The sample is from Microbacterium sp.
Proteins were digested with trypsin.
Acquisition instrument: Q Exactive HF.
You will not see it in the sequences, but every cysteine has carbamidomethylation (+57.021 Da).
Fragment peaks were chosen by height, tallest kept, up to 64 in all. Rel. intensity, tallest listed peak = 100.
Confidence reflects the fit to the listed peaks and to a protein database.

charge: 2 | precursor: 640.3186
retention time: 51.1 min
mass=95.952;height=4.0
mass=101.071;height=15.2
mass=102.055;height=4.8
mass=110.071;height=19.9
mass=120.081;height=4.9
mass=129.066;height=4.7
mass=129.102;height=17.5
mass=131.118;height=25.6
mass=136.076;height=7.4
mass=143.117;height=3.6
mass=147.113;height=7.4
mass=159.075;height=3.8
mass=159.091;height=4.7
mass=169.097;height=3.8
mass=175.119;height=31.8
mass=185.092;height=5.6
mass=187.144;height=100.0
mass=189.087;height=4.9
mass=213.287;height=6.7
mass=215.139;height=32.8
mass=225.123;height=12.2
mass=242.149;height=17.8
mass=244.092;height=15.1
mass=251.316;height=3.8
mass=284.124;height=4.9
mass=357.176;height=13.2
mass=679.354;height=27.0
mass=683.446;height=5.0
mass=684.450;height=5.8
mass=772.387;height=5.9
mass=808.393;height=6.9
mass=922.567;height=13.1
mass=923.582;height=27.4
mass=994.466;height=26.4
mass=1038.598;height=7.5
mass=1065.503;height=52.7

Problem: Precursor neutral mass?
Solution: The m/z less the proton mass (1.00728), all multiplied by 2, is 1278.623 Da.

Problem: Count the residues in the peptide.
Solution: A total of 11 residues.

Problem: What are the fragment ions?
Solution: 101.071 (internal AG-CO), 102.055 (immonium E), 129.066 (internal AG), 136.076 (immonium Y), 175.119 (y(1)+), 187.144 (a(2)+), 215.139 (b(2)+), 242.149 (internal LAG), 679.354 (y(5)+), 808.393 (y(6)+), 994.466 (y(8)+), 1065.503 (y(9)+)

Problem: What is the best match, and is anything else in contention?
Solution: TLAGEEPLYMR
Posterior probability: 0.99

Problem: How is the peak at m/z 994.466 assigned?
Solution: m/z 994.466 corresponds to y(8)+, i.e. the last 8 residues (GEEPLYMR), charge 1+.

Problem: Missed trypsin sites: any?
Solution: Count: 0.